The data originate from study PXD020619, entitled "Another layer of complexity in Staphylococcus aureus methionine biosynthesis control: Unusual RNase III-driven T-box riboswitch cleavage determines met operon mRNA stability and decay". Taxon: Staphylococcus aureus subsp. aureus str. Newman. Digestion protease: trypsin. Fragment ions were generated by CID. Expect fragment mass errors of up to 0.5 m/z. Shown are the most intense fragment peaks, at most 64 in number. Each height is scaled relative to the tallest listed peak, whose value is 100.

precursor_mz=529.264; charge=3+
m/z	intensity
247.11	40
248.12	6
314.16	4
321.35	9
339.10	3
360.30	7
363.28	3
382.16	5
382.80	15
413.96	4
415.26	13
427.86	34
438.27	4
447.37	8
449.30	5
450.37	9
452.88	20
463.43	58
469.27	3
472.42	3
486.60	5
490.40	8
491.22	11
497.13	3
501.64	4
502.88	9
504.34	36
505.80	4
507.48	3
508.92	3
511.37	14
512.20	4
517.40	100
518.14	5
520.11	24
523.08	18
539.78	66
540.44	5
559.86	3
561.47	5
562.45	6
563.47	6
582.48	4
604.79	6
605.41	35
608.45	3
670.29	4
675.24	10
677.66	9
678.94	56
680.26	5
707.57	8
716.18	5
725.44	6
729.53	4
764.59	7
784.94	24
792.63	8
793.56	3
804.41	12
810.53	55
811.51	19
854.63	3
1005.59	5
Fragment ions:
539.78	y9 2+
678.94	y11 2+
504.34	y8 2+
605.41	y10 2+
382.80	y6 2+
804.41	b7-H2O
491.22	b4-NH3
321.35	y2
450.37	y3
677.66	y5
447.37	y7 2+
490.40	b4-H2O
764.59	y6
563.47	y4
729.53	y12 2+
Proposed peptide: QTFMANESNIER[+10.0083]K[+8.0142], probability 99%
Mods: a heavy SILAC label on R12 and a heavy SILAC label on K13 | Chemical formula: C53[13C]12H106N14[15N]6O23S | Calculated mass: 1584.7685 Da | Cleavages seen: 11 of 12 | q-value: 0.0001 | Organism: Staphylococcus aureus | Order taken from the database: R12-K13